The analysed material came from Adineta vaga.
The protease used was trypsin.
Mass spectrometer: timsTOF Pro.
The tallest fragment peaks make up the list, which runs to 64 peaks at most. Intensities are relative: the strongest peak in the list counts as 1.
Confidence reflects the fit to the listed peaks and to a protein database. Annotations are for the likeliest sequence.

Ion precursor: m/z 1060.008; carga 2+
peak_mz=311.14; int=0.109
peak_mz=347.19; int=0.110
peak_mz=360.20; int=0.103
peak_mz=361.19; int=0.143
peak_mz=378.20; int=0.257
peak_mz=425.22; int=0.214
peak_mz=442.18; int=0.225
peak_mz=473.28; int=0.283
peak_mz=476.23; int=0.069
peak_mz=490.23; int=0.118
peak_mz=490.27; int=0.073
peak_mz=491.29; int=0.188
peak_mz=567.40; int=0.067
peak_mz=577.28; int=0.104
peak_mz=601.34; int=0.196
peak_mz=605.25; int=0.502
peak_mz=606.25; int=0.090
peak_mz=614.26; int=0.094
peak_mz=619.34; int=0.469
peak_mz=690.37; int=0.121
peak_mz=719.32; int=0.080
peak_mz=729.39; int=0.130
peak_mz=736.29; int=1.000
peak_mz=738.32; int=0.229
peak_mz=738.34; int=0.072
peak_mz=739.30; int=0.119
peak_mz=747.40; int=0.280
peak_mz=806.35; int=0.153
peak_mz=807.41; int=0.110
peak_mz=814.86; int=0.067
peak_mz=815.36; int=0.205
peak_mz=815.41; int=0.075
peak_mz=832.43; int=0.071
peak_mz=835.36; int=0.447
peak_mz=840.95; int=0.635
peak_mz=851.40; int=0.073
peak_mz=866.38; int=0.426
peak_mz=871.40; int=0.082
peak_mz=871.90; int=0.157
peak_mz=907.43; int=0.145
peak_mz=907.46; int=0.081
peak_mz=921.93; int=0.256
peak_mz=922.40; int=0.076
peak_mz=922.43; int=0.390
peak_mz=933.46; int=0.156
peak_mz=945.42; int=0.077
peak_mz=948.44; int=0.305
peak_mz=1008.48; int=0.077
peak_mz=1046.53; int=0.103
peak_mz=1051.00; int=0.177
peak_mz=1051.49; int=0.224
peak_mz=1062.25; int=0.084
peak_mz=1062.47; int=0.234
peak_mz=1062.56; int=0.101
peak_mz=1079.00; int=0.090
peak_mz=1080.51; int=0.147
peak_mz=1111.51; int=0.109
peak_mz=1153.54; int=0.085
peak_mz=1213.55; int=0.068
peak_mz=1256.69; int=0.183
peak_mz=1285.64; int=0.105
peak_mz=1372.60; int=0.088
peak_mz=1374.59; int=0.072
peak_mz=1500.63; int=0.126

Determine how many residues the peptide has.
17 residues long.

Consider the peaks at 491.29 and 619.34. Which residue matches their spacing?
The difference is 128.05, which corresponds to glutamine (Q), residue mass 128.06.

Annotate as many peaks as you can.
361.19 [y3], 490.23 [y4], 605.25 [y5], 736.29 [y6], 835.36 [y7], 948.44 [y8], 1111.51 [y9], 1372.60 [y11], 1500.63 [y12], 814.86 [y13^2], 871.40 [y14^2], 921.93 [y15^2], 378.20 [b3], 491.29 [b4], 619.34 [b5], 747.40 [b6], 907.43 [b7], 1008.48 [b8], 806.35 [y13-NH3^2], 360.20 [b3-H2O], 473.28 [b4-H2O], 601.34 [b5-H2O], 729.39 [b6-H2O], 1153.54 [b9-H2O], 1051.00 [precursor-H2O^2], 1051.49 [precursor-NH3^2], 871.90 [y14^2+i], 922.43 [y15^2+i]

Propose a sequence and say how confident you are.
{"YLTLQQC[Carbamidomethyl]TYLVMDEADR": "high, 90%"}

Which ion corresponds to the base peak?
m/z 736.29 = y6; the last 6 residues (MDEADR), charge 1+.

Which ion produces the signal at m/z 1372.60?
At m/z 1372.60 the ion is y11, which denotes the last 11 residues (CTYLVMDEADR), charge 1+.